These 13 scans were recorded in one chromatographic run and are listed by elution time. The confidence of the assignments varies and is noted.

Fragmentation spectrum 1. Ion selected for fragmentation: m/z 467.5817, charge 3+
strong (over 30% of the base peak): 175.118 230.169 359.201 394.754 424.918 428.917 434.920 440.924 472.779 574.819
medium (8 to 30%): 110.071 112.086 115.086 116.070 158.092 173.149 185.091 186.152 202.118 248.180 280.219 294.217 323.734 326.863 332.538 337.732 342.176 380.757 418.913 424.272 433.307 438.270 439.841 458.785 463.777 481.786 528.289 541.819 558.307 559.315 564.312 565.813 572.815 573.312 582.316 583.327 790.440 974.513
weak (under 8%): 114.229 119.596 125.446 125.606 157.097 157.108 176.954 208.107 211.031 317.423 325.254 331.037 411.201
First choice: [TMT6plex]-K[TMT6plex]SNSS[Phospho]PSR - confident
Explained intensity: 39%
From protein: E3 ubiquitin-protein ligase RBBP6 (RBBP6, Q7Z6E9)
Protein positions: 1531-1538
Residues the ladder does not order: P6-S7
Fragment ions:
- 175.118: y1
- 359.201: y3
- 294.217: b1²⁺
- 337.732: b2²⁺
- 394.754: b3²⁺
- 438.270: b4²⁺
- 157.108: y1-H2O
- 158.092: y1-NH3
- 342.176: y3-NH3
- 472.779: b5-H3PO4²⁺
- 434.920: precursor-H3PO4³⁺
- 112.086: imm R-NH3
- 230.169: whole tag

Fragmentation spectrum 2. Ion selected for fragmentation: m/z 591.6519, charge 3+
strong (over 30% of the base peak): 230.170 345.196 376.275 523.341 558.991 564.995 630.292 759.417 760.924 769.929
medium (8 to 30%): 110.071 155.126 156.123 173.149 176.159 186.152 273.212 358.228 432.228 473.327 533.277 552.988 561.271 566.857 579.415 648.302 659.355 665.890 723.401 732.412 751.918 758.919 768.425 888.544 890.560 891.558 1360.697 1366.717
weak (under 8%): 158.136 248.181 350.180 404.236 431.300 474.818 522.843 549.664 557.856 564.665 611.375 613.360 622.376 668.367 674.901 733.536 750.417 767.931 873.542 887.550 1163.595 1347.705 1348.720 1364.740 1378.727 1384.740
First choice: [TMT6plex]-DSES[Phospho]PSQK[TMT6plex]K[TMT6plex] - confident
Explained intensity: 43%
From protein: Treacle protein (TCOF1, Q13428)
Protein positions: 1468-1476
Residues the ladder does not order: none
Fragment ions:
- 376.275: y1
- 733.536: y2
- 431.300: y3²⁺
- 474.818: y4²⁺
- 523.341: y5²⁺
- 345.196: b1
- 432.228: b2
- 561.271: b3
- 557.856: y6-H3PO4²⁺
- 622.376: y7-H3PO4²⁺
- 665.890: y8-H3PO4²⁺
- 630.292: b4-H3PO4
- 404.236: a2
- 533.277: a3
- 558.991: precursor-H3PO4³⁺
- 230.170: whole tag

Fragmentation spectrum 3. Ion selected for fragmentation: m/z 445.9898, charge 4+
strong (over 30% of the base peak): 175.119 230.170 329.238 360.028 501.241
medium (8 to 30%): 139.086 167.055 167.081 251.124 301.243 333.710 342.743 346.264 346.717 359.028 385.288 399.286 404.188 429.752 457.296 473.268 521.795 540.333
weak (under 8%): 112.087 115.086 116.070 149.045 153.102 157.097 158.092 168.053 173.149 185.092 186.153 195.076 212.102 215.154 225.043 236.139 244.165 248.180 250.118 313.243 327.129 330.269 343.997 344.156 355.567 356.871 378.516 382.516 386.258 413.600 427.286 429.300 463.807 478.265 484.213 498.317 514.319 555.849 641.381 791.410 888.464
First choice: [TMT6plex]-VQTT[Phospho]PSK[TMT6plex]PGGDR - tentative or [TMT6plex]-VQT[Phospho]TPSK[TMT6plex]PGGDR - tentative
From protein: Cell division cycle protein 20 homolog (CDC20, Q12834)
Protein positions: 67-78
Fragment ions (first sequence):
- 175.119: y1
- 404.188: y4
- 501.241: y5
- 251.124: y5²⁺
- 429.752: y6²⁺
- 473.268: y7²⁺
- 521.795: y8²⁺
- 329.238: b1
- 457.296: b2
- 158.092: y1-NH3
- 484.213: y5-NH3
- 540.333: b3-H2O
- 641.381: b4-H3PO4
- 301.243: a1
- 429.300: a2
- 212.102: int. PGG
- 327.129: int. PGGD
- 112.087: imm R-NH3
- 230.170: whole tag

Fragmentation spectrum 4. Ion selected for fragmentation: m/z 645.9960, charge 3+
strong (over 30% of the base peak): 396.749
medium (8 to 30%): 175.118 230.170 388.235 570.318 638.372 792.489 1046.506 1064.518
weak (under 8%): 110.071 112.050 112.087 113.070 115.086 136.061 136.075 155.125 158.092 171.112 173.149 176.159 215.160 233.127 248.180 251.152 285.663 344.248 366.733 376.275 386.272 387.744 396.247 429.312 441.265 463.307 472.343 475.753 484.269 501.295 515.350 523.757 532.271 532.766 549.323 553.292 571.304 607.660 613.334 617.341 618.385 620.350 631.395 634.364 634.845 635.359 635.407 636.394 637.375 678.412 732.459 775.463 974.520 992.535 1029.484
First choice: [TMT6plex]-RDS[Phospho]PTYDPYK[TMT6plex]R - confident
Explained intensity: 62%
From protein: CLK4-associating serine/arginine rich protein (CLASRP, Q8N2M8)
Protein positions: 292-302
Residues the ladder does not order: P4-D7, P8-K10
Fragment ions:
- 175.118: y1
- 792.489: y4
- 396.749: y4²⁺
- 634.845: y8²⁺
- 386.272: b1
- 501.295: b2
- 251.152: b2²⁺
- 158.092: y1-NH3
- 515.350: y2-NH3
- 678.412: y3-NH3
- 775.463: y4-NH3
- 388.235: y4-NH3²⁺
- 484.269: b2-NH3
- 570.318: b3-H3PO4
- 285.663: b3-H3PO4²⁺
- 1046.506: b7-H3PO4
- 523.757: b7-H3PO4²⁺
- 613.334: precursor-H3PO4³⁺
- 112.087: imm R-NH3
- 136.075: imm Y
- 230.170: whole tag

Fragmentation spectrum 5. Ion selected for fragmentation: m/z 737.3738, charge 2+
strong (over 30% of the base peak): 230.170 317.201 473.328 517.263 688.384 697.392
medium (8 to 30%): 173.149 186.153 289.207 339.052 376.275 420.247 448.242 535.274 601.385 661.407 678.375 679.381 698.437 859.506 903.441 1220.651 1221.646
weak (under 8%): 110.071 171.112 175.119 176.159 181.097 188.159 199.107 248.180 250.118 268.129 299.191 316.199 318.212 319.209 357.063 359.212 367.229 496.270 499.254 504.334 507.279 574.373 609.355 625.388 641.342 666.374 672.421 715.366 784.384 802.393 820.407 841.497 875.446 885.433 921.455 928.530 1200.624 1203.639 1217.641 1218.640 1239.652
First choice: [TMT6plex]-SMS[Phospho]PTSTPK[TMT6plex] - fairly confident or [TMT6plex]-SMSPT[Phospho]STPK[TMT6plex] - doubtful
Explained intensity: 61%
From protein: Pre-mRNA cleavage complex 2 protein Pcf11 (PCF11, O94913)
Protein positions: 509-517
Residues the ladder does not order: P4-T5
Fragment ions (first sequence):
- 376.275: y1
- 473.328: y2
- 574.373: y3
- 661.407: y4
- 859.506: y6
- 317.201: b1
- 448.242: b2
- 841.497: y6-H2O
- 928.530: y7-H3PO4
- 517.263: b3-H3PO4
- 715.366: b5-H3PO4
- 802.393: b6-H3PO4
- 903.441: b7-H3PO4
- 289.207: a1
- 420.247: a2
- 688.384: precursor-H3PO4²⁺
- 171.112: int. PT-CO
- 181.097: int. PT-H2O
- 199.107: int. PT
- 230.170: whole tag

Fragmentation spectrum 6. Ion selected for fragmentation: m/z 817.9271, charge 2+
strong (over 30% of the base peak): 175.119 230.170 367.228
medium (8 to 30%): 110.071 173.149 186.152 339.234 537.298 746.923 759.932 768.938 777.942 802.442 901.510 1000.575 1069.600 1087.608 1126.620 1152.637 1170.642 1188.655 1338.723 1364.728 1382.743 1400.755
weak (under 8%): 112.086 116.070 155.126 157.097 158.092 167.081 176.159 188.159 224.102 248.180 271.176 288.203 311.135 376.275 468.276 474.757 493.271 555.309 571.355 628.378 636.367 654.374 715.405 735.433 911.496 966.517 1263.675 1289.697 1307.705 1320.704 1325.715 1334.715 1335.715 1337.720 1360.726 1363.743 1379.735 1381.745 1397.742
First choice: [TMT6plex]-HTS[Phospho]VVSSGPSVLR - confident
Explained intensity: 51%
From protein: Nuclear receptor corepressor 1 (NCOR1, O75376)
Protein positions: 1448-1460
Residues the ladder does not order: P9-V11
Fragment ions:
- 175.119: y1
- 288.203: y2
- 571.355: y5
- 628.378: y6
- 715.405: y7
- 802.442: y8
- 901.510: y9
- 1000.575: y10
- 367.228: b1
- 468.276: b2
- 158.092: y1-NH3
- 271.176: y2-NH3
- 1069.600: y11-H3PO4
- 1170.642: y12-H3PO4
- 537.298: b3-H3PO4
- 636.367: b4-H3PO4
- 735.433: b5-H3PO4
- 966.517: b8-H3PO4
- 339.234: a1
- 768.938: precursor-H3PO4²⁺
- 110.071: imm H
- 112.086: imm R-NH3
- 230.170: whole tag

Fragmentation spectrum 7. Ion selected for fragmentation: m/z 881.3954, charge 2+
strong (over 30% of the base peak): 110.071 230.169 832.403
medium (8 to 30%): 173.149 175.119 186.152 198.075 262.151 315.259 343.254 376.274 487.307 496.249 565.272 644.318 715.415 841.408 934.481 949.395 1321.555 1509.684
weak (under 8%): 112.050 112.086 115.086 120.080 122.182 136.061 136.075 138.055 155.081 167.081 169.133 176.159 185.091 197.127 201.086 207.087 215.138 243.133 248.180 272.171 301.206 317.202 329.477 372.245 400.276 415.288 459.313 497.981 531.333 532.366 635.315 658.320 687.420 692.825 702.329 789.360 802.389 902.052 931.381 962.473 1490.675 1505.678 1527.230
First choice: [TMT6plex]-LGSLDC[Carbamidomethyl]SHS[Phospho]FSSR - fairly confident
Explained intensity: 60%
From protein: Trinucleotide repeat-containing gene 6A protein (TNRC6A, Q8NDV7)
Protein positions: 1882-1894
Residues the ladder does not order: L4-D5, C6-S7, H8-S9, F10-S11
Fragment ions:
- 175.119: y1
- 262.151: y2
- 496.249: y4
- 343.254: b1
- 400.276: b2
- 487.307: b3
- 715.415: b5
- 962.473: b7
- 565.272: y5-H3PO4
- 702.329: y6-H3PO4
- 789.360: y7-H3PO4
- 949.395: y8-H3PO4
- 1321.555: y12-H3PO4
- 658.320: b10-H3PO4²⁺
- 315.259: a1
- 459.313: a3
- 687.420: a5
- 934.481: a7
- 832.403: precursor-H3PO4²⁺
- 110.071: imm H
- 112.086: imm R-NH3
- 120.080: imm F
- 230.169: whole tag

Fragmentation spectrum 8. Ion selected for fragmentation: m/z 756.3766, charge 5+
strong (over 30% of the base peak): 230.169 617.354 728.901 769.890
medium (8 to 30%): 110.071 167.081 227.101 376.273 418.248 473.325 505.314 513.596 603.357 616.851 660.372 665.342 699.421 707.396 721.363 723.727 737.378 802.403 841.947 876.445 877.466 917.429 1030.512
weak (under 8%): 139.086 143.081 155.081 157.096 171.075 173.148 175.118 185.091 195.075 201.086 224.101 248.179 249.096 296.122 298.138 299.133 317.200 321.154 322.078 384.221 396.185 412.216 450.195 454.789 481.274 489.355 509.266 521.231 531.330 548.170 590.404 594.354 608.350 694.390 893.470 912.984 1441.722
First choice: [TMT6plex]-STLESEK[TMT6plex]PGS[Phospho]PEAAETSPPSNIIDHC[Carbamidomethyl]EK[TMT6plex] - confident
Explained intensity: 75%
From protein: Remodeling and spacing factor 1 (RSF1, Q96T23)
Protein positions: 613-640
Residues the ladder does not order: S5-E6, P8-G9, S10-S17, P19-I22
Fragment ions:
- 376.273: y1
- 505.314: y2
- 665.342: y3
- 802.403: y4
- 917.429: y5
- 1030.512: y6
- 1441.722: y10
- 721.363: y10²⁺
- 769.890: y11²⁺
- 513.596: y11³⁺
- 317.200: b1
- 418.248: b2
- 531.330: b3
- 660.372: b4
- 876.445: b6
- 617.354: b7²⁺
- 694.390: b9²⁺
- 608.350: b7-H2O²⁺
- 728.901: b10-H3PO4²⁺
- 841.947: b12-H3PO4²⁺
- 877.466: b13-H3PO4²⁺
- 912.984: b14-H3PO4²⁺
- 143.081: int. AA
- 155.081: int. PG
- 157.096: int. SP-CO
- 167.081: int. SP-H2O
- 185.091: int. SP
- 201.086: int. EA
- 227.101: int. PE
- 298.138: int. PEA
- 299.133: int. PSN
- 322.078: int. PGS[Phospho]
- 396.185: int. PPSN
- 412.216: int. PSNI
- 509.266: int. PPSNI
- 548.170: int. PGS[Phospho]PE
- 110.071: imm H
- 230.169: whole tag

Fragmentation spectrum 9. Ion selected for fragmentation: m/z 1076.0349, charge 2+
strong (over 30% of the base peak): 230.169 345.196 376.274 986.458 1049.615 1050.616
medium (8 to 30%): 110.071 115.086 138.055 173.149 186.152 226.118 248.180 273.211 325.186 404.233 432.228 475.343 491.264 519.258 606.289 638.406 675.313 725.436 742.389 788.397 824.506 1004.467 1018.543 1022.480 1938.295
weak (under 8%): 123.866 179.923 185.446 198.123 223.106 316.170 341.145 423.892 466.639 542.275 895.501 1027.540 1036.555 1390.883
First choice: [TMT6plex]-DSSSS[Phospho]LTDPQVSYVK[TMT6plex] - leaning or [TMT6plex]-DSSSSLT[Phospho]DPQVSYVK[TMT6plex] - doubtful
From protein: FERM, ARHGEF and pleckstrin domain-containing protein 2 (FARP2, O94887)
Protein positions: 424-438
Fragment ions (first sequence):
- 376.274: y1
- 475.343: y2
- 638.406: y3
- 725.436: y4
- 824.506: y5
- 1049.615: y7
- 345.196: b1
- 432.228: b2
- 519.258: b3
- 606.289: b4
- 675.313: b5-H3PO4
- 788.397: b6-H3PO4
- 1004.467: b8-H3PO4
- 404.233: a2
- 491.264: a3
- 198.123: int. PQ-CO
- 226.118: int. PQ
- 325.186: int. PQV
- 341.145: int. DPQ
- 230.169: whole tag

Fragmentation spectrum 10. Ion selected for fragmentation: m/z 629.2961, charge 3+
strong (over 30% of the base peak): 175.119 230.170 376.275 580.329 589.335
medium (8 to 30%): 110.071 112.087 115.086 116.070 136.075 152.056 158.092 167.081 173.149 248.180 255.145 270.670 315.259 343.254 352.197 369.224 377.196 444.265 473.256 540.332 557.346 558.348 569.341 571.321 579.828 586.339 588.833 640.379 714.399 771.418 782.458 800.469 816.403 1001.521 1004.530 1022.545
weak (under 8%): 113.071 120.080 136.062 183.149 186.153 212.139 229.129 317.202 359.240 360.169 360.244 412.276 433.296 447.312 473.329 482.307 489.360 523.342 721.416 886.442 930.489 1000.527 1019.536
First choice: [TMT6plex]-SSS[Phospho]LQGMDMASLPPR - tentative or [TMT6plex]-SS[Phospho]SLQGMDMASLPPR - tentative
From protein: pre-mRNA 3' end processing protein WDR33 (WDR33, Q9C0J8)
Protein positions: 1217-1231
Fragment ions (first sequence):
- 175.119: y1
- 369.224: y3
- 482.307: y4
- 569.341: y5
- 640.379: y6
- 771.418: y7
- 886.442: y8
- 317.202: b1
- 158.092: y1-NH3
- 255.145: y2-NH3
- 352.197: y3-NH3
- 473.256: b3-H3PO4
- 586.339: b4-H3PO4
- 714.399: b5-H3PO4
- 112.087: imm R-NH3
- 230.170: whole tag

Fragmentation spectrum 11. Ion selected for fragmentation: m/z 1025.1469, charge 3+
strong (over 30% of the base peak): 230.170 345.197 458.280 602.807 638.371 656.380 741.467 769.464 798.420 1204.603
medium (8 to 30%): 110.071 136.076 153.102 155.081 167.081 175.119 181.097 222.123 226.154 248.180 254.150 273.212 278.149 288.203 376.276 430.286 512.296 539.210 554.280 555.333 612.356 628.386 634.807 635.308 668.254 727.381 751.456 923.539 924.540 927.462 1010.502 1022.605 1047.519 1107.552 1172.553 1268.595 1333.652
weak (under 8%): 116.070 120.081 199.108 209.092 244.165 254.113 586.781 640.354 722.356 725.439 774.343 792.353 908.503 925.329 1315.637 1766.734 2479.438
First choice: [TMT6plex]-DLPTIPGVTS[Phospho]PSSDEPPM[Oxidation]EASQSHLR - tentative or [TMT6plex]-DLPTIPGVT[Phospho]SPSSDEPPM[Oxidation]EASQSHLR - doubtful or [TMT6plex]-DLPTIPGVTSPSS[Phospho]DEPPM[Oxidation]EASQSHLR - doubtful or [TMT6plex]-DLPTIPGVTSPS[Phospho]SDEPPM[Oxidation]EASQSHLR - doubtful
From protein: Eukaryotic translation initiation factor 4E-binding protein 1 (EIF4EBP1, Q13541)
Protein positions: 74-99
Fragment ions (first sequence):
- 175.119: y1
- 288.203: y2
- 512.296: y4
- 640.354: y5
- 727.381: y6
- 798.420: y7
- 927.462: y8
- 1268.595: y11
- 634.807: y11²⁺
- 345.197: b1
- 458.280: b2
- 555.333: b3
- 656.380: b4
- 769.464: b5
- 923.539: b7
- 1022.605: b8
- 1010.502: y9-CH4SO
- 1107.552: y10-CH4SO
- 1204.603: y11-CH4SO
- 602.807: y11-CH4SO²⁺
- 1333.652: y12-CH4SO
- 638.371: b4-H2O
- 751.456: b5-H2O
- 430.286: a2
- 628.386: a4
- 741.467: a5
- 155.081: int. PG
- 181.097: int. PT-H2O
- 199.108: int. PT
- 254.150: int. PGV
- 110.071: imm H
- 230.170: whole tag
- 635.308: y11²⁺+i

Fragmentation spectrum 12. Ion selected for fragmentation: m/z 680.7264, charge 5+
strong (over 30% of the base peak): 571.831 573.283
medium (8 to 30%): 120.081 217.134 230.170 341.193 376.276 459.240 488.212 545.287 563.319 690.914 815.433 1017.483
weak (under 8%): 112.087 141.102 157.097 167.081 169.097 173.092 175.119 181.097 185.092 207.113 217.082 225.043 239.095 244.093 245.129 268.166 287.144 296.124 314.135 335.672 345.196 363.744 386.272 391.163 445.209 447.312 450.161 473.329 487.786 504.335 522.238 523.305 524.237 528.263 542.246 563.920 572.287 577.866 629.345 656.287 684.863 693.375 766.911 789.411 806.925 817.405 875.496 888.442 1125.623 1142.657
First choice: [TMT6plex]-DGGNPFAEPSELDNPFQDPAVIQHRPS[Phospho]R - confident
Explained intensity: 81%
From protein: Secretory carrier-associated membrane protein 3 (SCAMP3, O14828)
Protein positions: 6-33
Residues the ladder does not order: P5-F6, P9-P19, A20-S27
Fragment ions:
- 175.119: y1
- 572.287: y9²⁺
- 345.196: b1
- 459.240: b3
- 573.283: b4
- 817.405: b6
- 888.442: b7
- 1017.483: b8
- 341.193: y3-H3PO4
- 875.496: y7-H3PO4
- 487.786: y8-H3PO4²⁺
- 528.263: y8-NH3²⁺
- 523.305: y9-H3PO4²⁺
- 1142.657: y10-H3PO4
- 571.831: y10-H3PO4²⁺
- 629.345: y11-H3PO4²⁺
- 693.375: y12-H3PO4²⁺
- 766.911: y13-H3PO4²⁺
- 815.433: y14-H3PO4²⁺
- 545.287: a4
- 789.411: a6
- 141.102: int. PA-CO
- 157.097: int. PS-CO
- 167.081: int. PS-H2O
- 169.097: int. PA
- 185.092: int. PS
- 217.082: int. SE
- 217.134: int. PF-CO
- 244.093: int. QD
- 245.129: int. PF
- 268.166: int. PAV
- 296.124: int. EPS-H2O
- 314.135: int. EPS
- 391.163: int. FQD
- 445.209: int. PFAE
- 488.212: int. PFQD
- 542.246: int. PSELD
- 656.287: int. PSELDN
- 112.087: imm R-NH3
- 120.081: imm F
- 230.170: whole tag

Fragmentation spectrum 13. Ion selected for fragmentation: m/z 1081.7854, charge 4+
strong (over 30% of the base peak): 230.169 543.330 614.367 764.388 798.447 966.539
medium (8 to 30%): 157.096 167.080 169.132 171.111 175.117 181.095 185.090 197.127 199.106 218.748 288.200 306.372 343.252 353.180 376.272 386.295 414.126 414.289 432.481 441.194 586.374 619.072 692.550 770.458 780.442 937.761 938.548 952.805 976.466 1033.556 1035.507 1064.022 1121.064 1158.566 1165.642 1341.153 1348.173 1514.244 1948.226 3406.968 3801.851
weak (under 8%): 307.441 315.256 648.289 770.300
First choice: [TMT6plex]-LAEAPSPAPTPSPTPVEDLGPQTSTSPGRLS[Phospho]PDFAEELR - leaning or [TMT6plex]-LAEAPSPAPTPSPTPVEDLGPQTSTS[Phospho]PGRLSPDFAEELR - doubtful
Fragment ions (first sequence):
- 175.117: y1
- 288.200: y2
- 764.388: y6
- 976.466: y8
- 343.252: b1
- 414.289: b2
- 543.330: b3
- 614.367: b4
- 798.447: b6
- 966.539: b8
- 1158.566: y10-H3PO4
- 1035.507: y19-H3PO4²⁺
- 1064.022: y20-H3PO4²⁺
- 780.442: b6-H2O
- 315.256: a1
- 386.295: a2
- 586.374: a4
- 770.458: a6
- 938.548: a8
- 157.096: int. PS-CO
- 167.080: int. PS-H2O
- 169.132: int. PV-CO
- 171.111: int. LG
- 181.095: int. PT-H2O
- 185.090: int. PS
- 197.127: int. PV
- 199.106: int. PT
- 353.180: int. APSP
- 441.194: int. PVED
- 230.169: whole tag

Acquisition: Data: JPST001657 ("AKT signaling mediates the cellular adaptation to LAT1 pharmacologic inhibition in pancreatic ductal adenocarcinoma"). Taxonomy: Homo sapiens. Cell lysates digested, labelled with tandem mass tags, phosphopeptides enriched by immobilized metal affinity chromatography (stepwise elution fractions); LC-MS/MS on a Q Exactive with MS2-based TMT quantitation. The digesting enzyme was trypsin. The measurements were made on Q Exactive.